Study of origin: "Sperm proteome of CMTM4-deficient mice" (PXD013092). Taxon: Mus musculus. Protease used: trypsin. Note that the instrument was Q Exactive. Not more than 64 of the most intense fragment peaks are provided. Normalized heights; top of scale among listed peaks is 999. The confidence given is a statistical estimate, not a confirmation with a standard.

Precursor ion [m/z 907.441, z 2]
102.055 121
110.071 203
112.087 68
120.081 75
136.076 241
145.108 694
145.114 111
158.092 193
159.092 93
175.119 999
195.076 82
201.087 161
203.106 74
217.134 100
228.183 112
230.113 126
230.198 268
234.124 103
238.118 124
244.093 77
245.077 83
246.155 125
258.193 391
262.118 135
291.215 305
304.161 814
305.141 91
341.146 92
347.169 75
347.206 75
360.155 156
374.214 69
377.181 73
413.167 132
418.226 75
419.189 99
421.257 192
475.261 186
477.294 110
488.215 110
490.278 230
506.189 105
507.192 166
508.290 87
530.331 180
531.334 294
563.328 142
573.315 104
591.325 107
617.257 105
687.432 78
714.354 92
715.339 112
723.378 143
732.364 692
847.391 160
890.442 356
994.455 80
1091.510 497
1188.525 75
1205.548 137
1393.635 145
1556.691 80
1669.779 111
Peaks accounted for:
y1 +R	175.12
y2 +A	246.16
y3 +Q	374.21
y4 +T	475.26
y6 +QE	732.36
y7 +D	847.39
y8 +F	994.46
y9 +P	1091.51
y10 +N	1205.55
y12 +ST	1393.64
y13 +Y	1556.69
b1 +[iTRAQ4plex]-L	258.19
b2 +Y	421.26
b3 +S	508.29
b5 +TN	723.38
y1-NH3	158.09
y6-H2O	714.35
y6-NH3	715.34
y10-NH3	1188.53
b3-H2O	490.28
b4-H2O	591.33
a1	230.20
int(TQ)	230.11
int(DQ)	244.09
int(PFD)	360.16
int(PFDQ)	488.22
int(PFDQE)	617.26
E immonium	102.06
R-NH3 immonium	112.09
F immonium	120.08
Y immonium	136.08
cleaved tag	145.11
Peptide candidates:
  [iTRAQ4plex]-LYSTNPFDQETQAR [confident, 99%]
PTMs: an iTRAQ 4-plex tag on the N-terminus | Chemical formula: C76[13C]3H120N21[15N]O27 | Matched intensity: 58% | Bond coverage: 12 of 13 | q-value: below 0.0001 | Taxon: Mus musculus